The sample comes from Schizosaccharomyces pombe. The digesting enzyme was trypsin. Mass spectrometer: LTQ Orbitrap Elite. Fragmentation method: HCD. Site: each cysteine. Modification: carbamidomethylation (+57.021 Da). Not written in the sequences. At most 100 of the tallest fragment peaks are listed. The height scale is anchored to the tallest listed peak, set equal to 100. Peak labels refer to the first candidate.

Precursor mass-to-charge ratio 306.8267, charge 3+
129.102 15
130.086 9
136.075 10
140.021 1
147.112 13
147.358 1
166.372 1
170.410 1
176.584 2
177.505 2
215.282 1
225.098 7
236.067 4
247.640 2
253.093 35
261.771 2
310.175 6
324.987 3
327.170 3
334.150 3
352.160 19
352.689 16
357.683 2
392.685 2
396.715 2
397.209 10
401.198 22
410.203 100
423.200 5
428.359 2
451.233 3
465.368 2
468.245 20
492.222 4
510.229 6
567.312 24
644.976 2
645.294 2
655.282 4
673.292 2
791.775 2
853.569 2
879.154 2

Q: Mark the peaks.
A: 129.10 is y(1)-H2O+; 130.09 is y(1)-NH3+; 136.08 is imm Y; 147.11 is y(1)+; 176.58 is b(3)++; 225.10 is internal DH-CO; 253.09 is internal DH; 310.18 is y(2)+; 334.15 is b(3)-H2O+; 352.16 is b(3)+; 352.69 is y(6)++; 397.21 is y(3)+; 401.20 is y(7)-H2O++; 410.20 is y(7)++; 423.20 is internal DHVA; 451.23 is b(4)+; 468.25 is y(4)+; 567.31 is y(5)+

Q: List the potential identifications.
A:
1) VDHVASYK	almost certain, 99%